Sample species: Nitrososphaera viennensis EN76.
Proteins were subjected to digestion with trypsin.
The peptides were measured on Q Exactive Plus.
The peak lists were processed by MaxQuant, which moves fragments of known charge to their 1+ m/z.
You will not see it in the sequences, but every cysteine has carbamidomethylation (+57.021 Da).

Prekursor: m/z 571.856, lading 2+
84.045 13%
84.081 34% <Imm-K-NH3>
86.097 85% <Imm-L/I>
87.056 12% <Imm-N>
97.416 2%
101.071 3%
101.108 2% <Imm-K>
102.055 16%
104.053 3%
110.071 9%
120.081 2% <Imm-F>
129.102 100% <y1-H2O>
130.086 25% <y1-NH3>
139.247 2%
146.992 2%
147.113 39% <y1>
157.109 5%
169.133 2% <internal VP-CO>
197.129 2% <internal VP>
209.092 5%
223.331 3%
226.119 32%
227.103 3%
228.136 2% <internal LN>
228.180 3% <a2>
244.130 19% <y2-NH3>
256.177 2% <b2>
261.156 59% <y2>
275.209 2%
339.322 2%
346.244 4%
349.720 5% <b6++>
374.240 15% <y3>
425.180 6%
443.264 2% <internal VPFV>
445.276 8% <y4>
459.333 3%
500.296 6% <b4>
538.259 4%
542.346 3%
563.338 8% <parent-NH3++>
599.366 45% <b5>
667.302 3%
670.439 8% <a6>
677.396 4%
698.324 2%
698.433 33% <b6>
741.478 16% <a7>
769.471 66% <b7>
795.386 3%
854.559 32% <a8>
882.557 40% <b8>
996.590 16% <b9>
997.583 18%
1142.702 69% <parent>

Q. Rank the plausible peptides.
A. RVPFVVALNK (prob. 99%)

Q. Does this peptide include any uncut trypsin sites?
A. The sequence shows 1: after R1.